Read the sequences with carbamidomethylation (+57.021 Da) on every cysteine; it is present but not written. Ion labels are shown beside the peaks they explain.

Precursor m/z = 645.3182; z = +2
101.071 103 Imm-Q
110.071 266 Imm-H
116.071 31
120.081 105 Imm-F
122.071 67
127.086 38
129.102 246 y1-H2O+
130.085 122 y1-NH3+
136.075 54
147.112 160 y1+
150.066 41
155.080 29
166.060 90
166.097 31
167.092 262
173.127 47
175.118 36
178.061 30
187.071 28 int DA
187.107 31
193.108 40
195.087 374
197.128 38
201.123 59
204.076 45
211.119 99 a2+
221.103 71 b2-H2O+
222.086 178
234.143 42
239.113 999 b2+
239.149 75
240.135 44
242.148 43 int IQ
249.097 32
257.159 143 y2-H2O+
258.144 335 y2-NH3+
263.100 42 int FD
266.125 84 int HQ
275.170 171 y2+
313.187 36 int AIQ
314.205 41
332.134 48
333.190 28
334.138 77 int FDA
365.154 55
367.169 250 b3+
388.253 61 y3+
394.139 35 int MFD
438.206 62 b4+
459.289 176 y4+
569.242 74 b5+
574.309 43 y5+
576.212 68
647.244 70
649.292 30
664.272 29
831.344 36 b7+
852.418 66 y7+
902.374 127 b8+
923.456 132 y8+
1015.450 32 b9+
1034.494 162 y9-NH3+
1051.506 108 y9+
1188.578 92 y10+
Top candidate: THQAMFDAIQK
Probability: 0.99
Chemical formula: C56H88N16O17S
Monoisotopic mass: 1288.6234 Da
Precursor mass error: -1.2 ppm
Bonds covered: 10 of 10
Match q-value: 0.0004
Residues whose order the peaks leave open: none

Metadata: Peptides were produced with trypsin as the protease. The mass spectrometer was Q Exactive. Where isotope peaks gave a fragment's charge, it was converted to its singly charged m/z.